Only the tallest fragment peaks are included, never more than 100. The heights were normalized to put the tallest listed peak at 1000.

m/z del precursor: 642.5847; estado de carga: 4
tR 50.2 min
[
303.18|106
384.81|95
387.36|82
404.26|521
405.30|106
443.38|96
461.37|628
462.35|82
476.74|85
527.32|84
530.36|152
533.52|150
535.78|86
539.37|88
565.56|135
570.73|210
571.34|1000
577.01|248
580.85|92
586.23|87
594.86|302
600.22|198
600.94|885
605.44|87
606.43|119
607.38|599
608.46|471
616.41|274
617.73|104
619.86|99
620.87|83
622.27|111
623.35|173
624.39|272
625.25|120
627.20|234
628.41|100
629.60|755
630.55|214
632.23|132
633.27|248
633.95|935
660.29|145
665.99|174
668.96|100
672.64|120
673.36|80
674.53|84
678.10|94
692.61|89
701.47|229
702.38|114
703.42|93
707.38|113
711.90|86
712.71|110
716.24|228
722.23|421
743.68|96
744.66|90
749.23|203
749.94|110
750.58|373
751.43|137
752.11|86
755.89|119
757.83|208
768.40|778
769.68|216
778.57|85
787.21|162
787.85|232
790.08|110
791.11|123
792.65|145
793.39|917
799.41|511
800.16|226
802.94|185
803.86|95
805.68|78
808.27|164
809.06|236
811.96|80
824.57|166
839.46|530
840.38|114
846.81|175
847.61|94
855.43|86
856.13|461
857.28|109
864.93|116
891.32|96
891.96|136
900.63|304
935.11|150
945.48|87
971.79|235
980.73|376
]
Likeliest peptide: TAEEVKSTVNTAVALTLAC[Carbamidomethyl]FGTQR, 99%
Modified residues: carbamidomethylation on C19; Theoretical neutral mass: 2566.3061 Da; Error: +1.4 ppm; Share of listed intensity explained: 26%; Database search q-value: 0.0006; Measured neutral mass: 2566.310 Da; Stretches of unproven order: T1-V9, N10-A12, L15-L17, Q23-R24
Peak annotations:
* 303.18 = y2
* 404.26 = y3
* 405.30 = y3 iso1
* 461.37 = y4
* 462.35 = y4 iso1
* 530.36 = b5 or b10++
* 607.38 = b12-H2O++
* 616.41 = b12++
* 665.99 = b13++
* 668.96 = y12++
* 701.47 = b14++
* 768.40 = y6
* 799.41 = y22+++ or b16-H2O++
* 811.96 = y15++
* 839.46 = y7
* 840.38 = y7 iso1
* 900.63 = b18++
* 945.48 = b9
* 980.73 = b19++

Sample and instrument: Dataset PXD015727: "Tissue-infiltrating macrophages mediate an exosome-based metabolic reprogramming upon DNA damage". Source organism: Mus musculus. The sample: run type: fraction series; material: bone marrow-derived macrophage conditioned medium; medium: serum-free medium; time: 24 hours culture; extract: SDS-PAGE gel slices, in-gel trypsin digest. Proteolytic enzyme: trypsin. Data were collected on LTQ Orbitrap. Fragment m/z values are accurate only to about 0.5.